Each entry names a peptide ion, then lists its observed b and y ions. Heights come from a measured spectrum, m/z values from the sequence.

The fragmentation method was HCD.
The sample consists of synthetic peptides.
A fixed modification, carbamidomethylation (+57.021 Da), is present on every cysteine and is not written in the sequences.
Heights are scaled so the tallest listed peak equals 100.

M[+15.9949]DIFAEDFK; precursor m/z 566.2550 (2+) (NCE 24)
147.113 (7.0) y1
263.070 (44.0) b2
294.181 (26.0) y2
376.154 (60.0) b3
378.682 (2.0) y6++
409.208 (8.0) y3
435.224 (2.0) y7++
523.222 (7.0) b4
538.251 (9.0) y4
594.259 (4.0) b5
609.288 (35.0) y5
756.356 (100.0) y6
838.329 (5.0) b7
869.440 (33.0) y7
984.467 (12.0) y8

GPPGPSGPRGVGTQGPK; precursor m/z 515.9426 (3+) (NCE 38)
147.113 (6.0) y1
155.081 (35.0) b2
244.166 (20.0) y2
252.134 (2.0) b3
301.187 (25.0) y3
309.156 (1.0) b4
429.246 (2.0) y4
498.783 (1.0) y10++
527.294 (2.0) y11++
530.293 (1.0) y5
570.810 (3.0) y12++
587.315 (5.0) y6
619.336 (20.0) y13++
647.847 (39.0) y14++
696.373 (100.0) y15++
743.405 (4.0) y8
996.559 (2.0) y10
1053.580 (3.0) y11
1140.612 (3.0) y12
1237.665 (2.0) y13
1294.686 (4.0) y14

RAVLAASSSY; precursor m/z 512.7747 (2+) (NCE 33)
182.081 (100.0) y1
256.171 (8.0) b5++
269.113 (64.0) y2
291.690 (17.0) b6++
327.214 (5.0) b3
335.206 (4.0) b7++
356.145 (5.0) y3
440.298 (20.0) b4
443.177 (1.0) y4
511.335 (72.0) b5
582.372 (76.0) b6
669.404 (52.0) b7
756.436 (54.0) b8
843.468 (52.0) b9